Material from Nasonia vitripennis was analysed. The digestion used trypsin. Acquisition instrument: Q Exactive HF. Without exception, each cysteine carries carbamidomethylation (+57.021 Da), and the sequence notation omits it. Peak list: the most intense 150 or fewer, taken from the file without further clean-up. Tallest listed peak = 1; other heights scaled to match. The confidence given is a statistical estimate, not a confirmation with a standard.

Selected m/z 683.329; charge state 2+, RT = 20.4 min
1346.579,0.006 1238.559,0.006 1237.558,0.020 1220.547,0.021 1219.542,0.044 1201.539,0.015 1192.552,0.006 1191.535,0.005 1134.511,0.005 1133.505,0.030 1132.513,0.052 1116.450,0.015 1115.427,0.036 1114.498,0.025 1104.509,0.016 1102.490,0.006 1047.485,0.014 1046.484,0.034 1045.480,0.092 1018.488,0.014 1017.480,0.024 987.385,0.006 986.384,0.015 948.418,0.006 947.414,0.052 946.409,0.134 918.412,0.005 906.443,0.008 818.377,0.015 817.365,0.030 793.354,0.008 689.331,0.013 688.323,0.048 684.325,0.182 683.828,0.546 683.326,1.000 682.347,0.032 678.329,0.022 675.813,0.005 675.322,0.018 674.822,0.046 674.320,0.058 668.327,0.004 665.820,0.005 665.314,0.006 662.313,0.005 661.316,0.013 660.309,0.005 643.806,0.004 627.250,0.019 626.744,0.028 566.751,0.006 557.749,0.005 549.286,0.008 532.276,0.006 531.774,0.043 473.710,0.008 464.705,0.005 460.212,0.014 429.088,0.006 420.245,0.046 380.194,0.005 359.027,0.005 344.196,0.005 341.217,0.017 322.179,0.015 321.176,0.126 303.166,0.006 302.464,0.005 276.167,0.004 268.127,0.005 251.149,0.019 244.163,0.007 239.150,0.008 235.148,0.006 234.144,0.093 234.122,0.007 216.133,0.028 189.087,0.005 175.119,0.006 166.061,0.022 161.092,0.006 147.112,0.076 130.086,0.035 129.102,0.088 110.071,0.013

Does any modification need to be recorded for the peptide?
None to report.

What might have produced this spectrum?
STDRLDEEVSSK [firm, 99%]

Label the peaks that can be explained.
- 129.102: y1-H2O
- 130.086: y1-NH3
- 147.112: y1
- 161.092: a2
- 189.087: b2
- 216.133: y2-H2O
- 234.144: y2
- 235.148: y2 isotope
- 303.166: y3-H2O
- 321.176: y3
- 322.179: y3 isotope
- 420.245: y4
- 460.212: b4
- 464.705: b8-H2O 2+
- 473.710: b8 2+
- 531.774: y9 2+
- 532.276: y9 2+ isotope
- 549.286: y5
- 557.749: b10-H2O 2+
- 674.320: precursor-H2O 2+
- 674.822: precursor-H2O 2+ isotope
- 675.322: precursor-H2O 2+ 2nd isotope
- 678.329: y6
- 683.326: precursor 2+
- 683.828: precursor 2+ isotope
- 684.325: precursor 2+ 2nd isotope
- 688.323: b6
- 689.331: b6 isotope
- 793.354: y7
- 817.365: b7
- 906.443: y8
- 918.412: a8
- 946.409: b8
- 947.414: b8 isotope
- 948.418: b8 2nd isotope
- 1017.480: a9
- 1018.488: a9 isotope
- 1045.480: b9
- 1046.484: b9 isotope
- 1047.485: b9 2nd isotope
- 1104.509: a10
- 1114.498: b10-H2O
- 1132.513: b10
- 1201.539: b11-H2O
- 1219.542: b11
- 1220.547: b11 isotope

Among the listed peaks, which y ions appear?
y1, y2, y3, y4, y5, y6, y7, y8 and y9.

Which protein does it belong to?
Uncharacterized protein (A0A7M7TCT7), residues 990 to 1001.

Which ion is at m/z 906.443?
Peak m/z 906.443 -> y8: the last 8 residues (LDEEVSSK), charge 1+.

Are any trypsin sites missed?
1, located after R4.